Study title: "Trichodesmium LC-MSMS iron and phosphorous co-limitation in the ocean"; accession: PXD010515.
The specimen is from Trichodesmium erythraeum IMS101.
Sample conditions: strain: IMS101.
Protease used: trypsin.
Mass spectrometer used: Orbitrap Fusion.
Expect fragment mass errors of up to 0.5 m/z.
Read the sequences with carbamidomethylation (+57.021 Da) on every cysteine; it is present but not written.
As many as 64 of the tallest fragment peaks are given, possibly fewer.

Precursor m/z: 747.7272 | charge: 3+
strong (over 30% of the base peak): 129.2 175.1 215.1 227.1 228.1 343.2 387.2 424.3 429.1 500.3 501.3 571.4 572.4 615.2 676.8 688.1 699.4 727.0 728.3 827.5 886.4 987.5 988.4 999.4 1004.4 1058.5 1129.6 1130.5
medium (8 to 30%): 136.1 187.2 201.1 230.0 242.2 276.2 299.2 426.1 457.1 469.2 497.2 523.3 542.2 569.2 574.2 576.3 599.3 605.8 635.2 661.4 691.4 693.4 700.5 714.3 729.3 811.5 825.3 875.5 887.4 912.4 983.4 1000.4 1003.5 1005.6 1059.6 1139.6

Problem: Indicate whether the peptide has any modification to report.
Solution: No, there is none to report.

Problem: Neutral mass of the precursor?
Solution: 2240.160 Da = 3 × (m/z − 1.00728).

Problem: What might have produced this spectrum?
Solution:
- GDKAENIEAAIAACQQALLVR (0.99)

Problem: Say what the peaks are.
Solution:
mz,ion
175.1,y1
387.2,y3
429.1,b8^2
500.3,y4
571.4,y5
572.4,y5 isotope
615.2,b6
699.4,y6
728.3,b7
729.3,b7 isotope
827.5,y7
987.5,y8
988.4,y8 isotope
999.4,b10
1000.4,b10 isotope
1058.5,y9
1059.6,y9 isotope
1129.6,y10
1130.5,y10 isotope

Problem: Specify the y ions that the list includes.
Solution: y1, y3, y4, y5, y6, y7, y8, y9 and y10.